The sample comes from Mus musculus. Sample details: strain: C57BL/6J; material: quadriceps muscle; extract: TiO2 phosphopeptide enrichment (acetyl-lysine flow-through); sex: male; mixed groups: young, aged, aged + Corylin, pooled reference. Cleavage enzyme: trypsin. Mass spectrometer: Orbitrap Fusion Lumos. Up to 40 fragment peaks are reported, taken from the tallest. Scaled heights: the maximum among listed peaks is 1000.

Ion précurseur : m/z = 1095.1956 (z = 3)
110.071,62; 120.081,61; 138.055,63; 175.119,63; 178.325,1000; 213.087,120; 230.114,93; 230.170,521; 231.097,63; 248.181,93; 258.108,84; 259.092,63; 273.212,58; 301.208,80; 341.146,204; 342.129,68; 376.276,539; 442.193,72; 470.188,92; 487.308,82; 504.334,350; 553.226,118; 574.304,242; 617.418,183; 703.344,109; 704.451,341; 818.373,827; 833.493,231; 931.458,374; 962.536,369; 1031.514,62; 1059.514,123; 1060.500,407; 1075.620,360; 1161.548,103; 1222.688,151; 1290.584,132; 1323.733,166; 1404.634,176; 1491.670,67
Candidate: (tmt)-ATGDEDLQ(deam)TENSPDQETFLEESLQK(tmt)
Confidence: 95%
Alternatives: none
Modifications: a TMT 6/10/11-plex tag on the N-terminus, deamidation on Q8 and a TMT 6/10/11-plex tag on K25; Molecular formula: C133[13C]8H221N31[15N]2O56; Calculated mass: 3282.5669 Da; Precursor error: -0.6 ppm; Matched intensity: 79%; Protein: Isoform 3 of Titin (Ttn, A2ASS6-3); Residues: 3752-3776; Stretches of unproven order: T2-D4, P13-E16
Annotation: [(120.081, "immonium F"), (213.087, "int PD"), (230.114, "int QE-CO"), (230.170, "cleaved tag"), (231.097, "int Q(deam)T"), (258.108, "int QE"), (259.092, "int EE"), (273.212, "a1"), (301.208, "b1"), (341.146, "int PDQ"), (376.276, "y1"), (470.188, "int PDQE"), (487.308, "y2-NH3"), (504.334, "y2"), (574.304, "b4"), (617.418, "y3"), (703.344, "b5"), (704.451, "y4"), (818.373, "b6"), (833.493, "y5"), (931.458, "b7"), (962.536, "y6"), (1060.500, "b8"), (1075.620, "y7"), (1161.548, "b9"), (1222.688, "y8"), (1290.584, "b10"), (1323.733, "y9"), (1404.634, "b11"), (1491.670, "b12")]